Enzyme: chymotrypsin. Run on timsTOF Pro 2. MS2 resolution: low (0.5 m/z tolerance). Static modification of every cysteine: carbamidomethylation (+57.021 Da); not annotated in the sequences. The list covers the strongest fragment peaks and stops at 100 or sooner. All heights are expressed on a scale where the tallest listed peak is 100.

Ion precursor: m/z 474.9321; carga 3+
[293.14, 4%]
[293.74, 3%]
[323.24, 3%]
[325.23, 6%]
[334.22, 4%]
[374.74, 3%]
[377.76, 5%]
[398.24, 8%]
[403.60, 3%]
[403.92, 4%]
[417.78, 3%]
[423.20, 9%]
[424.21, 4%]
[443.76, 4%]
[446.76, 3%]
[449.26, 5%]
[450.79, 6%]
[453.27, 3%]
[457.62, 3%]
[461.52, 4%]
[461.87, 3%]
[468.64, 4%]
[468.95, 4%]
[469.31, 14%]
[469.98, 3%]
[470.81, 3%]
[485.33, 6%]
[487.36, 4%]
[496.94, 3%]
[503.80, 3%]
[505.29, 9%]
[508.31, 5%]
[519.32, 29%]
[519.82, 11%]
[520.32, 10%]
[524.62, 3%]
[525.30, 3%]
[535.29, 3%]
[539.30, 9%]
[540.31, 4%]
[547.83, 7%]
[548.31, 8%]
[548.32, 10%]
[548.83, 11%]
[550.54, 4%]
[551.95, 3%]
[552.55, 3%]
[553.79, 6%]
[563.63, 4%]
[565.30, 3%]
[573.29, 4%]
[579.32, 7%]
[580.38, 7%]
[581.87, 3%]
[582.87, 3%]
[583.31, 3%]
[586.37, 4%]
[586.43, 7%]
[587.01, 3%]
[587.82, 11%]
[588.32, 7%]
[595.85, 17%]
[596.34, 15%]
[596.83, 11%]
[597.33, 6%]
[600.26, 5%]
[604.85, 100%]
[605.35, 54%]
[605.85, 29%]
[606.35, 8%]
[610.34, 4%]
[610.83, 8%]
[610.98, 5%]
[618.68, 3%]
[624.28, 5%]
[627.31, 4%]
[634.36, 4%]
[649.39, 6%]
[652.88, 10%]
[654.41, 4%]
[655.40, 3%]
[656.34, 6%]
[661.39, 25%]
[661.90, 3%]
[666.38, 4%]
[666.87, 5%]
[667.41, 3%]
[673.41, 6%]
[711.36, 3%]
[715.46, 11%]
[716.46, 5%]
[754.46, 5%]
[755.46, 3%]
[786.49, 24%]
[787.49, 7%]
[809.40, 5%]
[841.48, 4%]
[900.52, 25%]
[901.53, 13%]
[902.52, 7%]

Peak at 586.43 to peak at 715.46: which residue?
The separation is 129.03, consistent with glutamate (E) at residue mass 129.04.

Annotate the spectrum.
604.85	y11++
519.32	y9++
900.52	y8
661.39	y12++
786.49	y7
595.85	y11-H2O++
901.53	y8 iso1
715.46	y6
505.29	b5-H2O
610.83	b11++
787.49	y7 iso1
586.43	y5
716.46	y6 iso1
487.36	y4

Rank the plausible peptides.
TINGHNAEVRKAL - high

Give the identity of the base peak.
m/z 604.85: y11++, the last 11 residues (NGHNAEVRKAL), charge 2+.

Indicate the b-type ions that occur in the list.
b11.

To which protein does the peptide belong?
Heterogeneous nuclear ribonucleoproteins A2/B1 (HNRNPA2B1, P22626), residues 176 to 188.

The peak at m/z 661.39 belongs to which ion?
The identity of the m/z 661.39 peak is y12++: the last 12 residues (INGHNAEVRKAL), charge 2+.